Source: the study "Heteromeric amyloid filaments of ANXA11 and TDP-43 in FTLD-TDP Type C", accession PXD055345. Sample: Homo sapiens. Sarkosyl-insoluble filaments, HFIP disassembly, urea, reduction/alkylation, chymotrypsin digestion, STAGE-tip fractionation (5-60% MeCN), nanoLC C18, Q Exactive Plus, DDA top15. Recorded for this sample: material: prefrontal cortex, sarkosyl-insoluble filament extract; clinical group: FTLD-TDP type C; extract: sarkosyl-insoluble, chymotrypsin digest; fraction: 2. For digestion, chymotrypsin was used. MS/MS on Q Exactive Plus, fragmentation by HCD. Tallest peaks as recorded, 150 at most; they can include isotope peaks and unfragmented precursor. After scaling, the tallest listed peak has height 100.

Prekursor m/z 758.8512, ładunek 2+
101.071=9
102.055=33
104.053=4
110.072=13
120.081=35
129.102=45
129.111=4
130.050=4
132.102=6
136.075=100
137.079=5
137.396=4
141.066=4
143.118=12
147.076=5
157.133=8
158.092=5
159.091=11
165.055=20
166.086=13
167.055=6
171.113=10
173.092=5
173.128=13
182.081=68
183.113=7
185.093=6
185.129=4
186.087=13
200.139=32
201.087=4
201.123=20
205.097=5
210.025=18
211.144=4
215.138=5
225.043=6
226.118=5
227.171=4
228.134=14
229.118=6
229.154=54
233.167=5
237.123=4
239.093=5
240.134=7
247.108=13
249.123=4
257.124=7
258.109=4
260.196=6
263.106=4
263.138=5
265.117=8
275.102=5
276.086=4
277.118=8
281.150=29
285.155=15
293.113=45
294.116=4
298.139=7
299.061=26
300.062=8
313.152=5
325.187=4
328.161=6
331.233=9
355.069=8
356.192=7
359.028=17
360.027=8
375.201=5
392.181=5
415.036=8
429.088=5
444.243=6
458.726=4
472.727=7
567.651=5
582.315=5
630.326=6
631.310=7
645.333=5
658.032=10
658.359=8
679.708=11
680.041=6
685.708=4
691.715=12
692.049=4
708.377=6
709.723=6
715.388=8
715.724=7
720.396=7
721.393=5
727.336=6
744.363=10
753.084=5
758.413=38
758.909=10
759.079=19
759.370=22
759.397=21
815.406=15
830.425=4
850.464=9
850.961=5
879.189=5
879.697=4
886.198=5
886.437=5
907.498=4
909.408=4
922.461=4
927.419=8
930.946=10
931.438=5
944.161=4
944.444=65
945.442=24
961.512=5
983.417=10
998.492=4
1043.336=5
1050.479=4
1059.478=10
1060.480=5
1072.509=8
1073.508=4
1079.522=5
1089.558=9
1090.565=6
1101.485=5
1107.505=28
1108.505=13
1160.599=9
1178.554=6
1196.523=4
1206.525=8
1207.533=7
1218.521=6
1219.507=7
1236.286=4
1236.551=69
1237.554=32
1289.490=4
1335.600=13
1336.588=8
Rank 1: KSLDWNAEYEVY
Certainty: high
Runners-up: none
Molecular formula: C70H97N15O23
Calculated mass: 1515.6882 Da
Precursor error: -0.2 ppm
Organism: Homo sapiens
Residues the ladder does not order: K1-D4
Peak annotations:
Imm-E	102.055
Imm-Y	136.075
Imm-Y isotope	137.079
Imm-W	159.091
y1	182.081
y2-H2O	263.138
y2	281.150
y3-H2O	392.181
b4	444.243
b8(2+)	472.727
b5	630.326
b6-NH3	727.336
b6	744.363
b7	815.406
b8-NH3	927.419
b8	944.444
b8 isotope	945.442
b9	1107.505
b9 isotope	1108.505
b10-H2O	1218.521
b10-NH3	1219.507
b10	1236.551
b10 isotope	1237.554
b11	1335.600
Likely interfering peptide: AVNAAQDSTDLVAKL, 2+, precursor 758.40. Ions: y1 132.102, b2 171.113, y2 260.196, b3 285.155, y3 331.233, b4 356.192, y9 961.512